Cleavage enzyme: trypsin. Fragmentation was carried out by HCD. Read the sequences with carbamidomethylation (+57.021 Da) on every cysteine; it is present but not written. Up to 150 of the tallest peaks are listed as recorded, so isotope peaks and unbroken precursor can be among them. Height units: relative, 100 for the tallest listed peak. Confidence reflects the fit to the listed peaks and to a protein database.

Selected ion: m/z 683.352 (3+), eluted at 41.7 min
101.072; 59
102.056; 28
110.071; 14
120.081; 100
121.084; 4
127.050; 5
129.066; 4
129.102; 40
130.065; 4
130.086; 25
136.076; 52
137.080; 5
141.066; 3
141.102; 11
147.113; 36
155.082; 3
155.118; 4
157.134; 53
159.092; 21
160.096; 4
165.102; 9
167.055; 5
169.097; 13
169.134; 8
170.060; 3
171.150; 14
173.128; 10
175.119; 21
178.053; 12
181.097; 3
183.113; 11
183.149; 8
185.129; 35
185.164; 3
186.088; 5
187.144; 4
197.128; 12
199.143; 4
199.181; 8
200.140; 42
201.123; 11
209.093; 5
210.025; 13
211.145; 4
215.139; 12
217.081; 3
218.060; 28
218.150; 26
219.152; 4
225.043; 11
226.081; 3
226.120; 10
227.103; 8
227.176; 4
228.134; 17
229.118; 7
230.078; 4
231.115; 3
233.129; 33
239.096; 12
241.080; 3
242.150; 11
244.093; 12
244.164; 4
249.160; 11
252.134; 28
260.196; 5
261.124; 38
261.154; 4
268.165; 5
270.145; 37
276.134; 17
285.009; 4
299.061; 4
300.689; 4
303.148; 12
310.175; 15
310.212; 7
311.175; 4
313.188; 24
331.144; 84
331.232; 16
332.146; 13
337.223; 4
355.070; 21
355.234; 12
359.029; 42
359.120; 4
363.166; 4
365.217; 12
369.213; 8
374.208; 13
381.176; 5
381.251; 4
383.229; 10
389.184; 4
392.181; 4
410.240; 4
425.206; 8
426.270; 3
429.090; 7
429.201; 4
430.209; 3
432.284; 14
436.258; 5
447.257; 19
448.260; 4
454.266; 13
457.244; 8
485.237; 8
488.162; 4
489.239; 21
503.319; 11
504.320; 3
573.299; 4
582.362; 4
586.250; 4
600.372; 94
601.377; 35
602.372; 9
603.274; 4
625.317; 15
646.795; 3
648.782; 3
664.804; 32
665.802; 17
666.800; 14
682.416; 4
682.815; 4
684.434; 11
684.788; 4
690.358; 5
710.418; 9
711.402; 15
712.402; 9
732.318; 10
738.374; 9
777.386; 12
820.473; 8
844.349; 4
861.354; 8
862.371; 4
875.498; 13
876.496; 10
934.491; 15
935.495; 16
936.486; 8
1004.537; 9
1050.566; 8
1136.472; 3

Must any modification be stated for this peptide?
No, there is none to report.

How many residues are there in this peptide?
Residue count: 18.

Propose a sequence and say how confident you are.
AIQPYIDNEEFQPATIAK - near certain, 99%

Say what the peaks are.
{"147.113": "y1", "218.150": "y2", "331.232": "y3", "432.284": "y4", "503.319": "y5", "600.372": "y6", "300.689": "y6^2", "875.498": "y8", "1004.537": "y9", "738.374": "y13^2", "185.129": "b2", "313.188": "b3", "410.240": "b4", "573.299": "b5", "129.102": "y1-H2O", "130.086": "y1-NH3", "200.140": "y2-H2O", "201.123": "y2-NH3", "582.362": "y6-H2O", "710.418": "y7-H2O", "711.402": "y7-NH3", "157.134": "a2", "252.134": "internal-PAT-H2O", "270.145": "internal-PAT", "359.120": "internal-DNE", "374.208": "internal-PYI", "383.229": "internal-PATI", "389.184": "internal-QPY", "392.181": "internal-YID", "454.266": "internal-PATIA", "488.162": "internal-DNEE", "603.274": "internal-PYIDN", "732.318": "internal-PYIDNE", "101.072": "immonium Q", "102.056": "immonium E", "120.081": "immonium F", "136.076": "immonium Y", "121.084": "immonium F M+1", "137.080": "immonium Y M+1", "219.152": "y2 M+1", "504.320": "y5 M+1", "601.377": "y6 M+1", "712.402": "y7-NH3 M+1", "876.496": "y8 M+1"}

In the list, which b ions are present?
b2, b3, b4 and b5.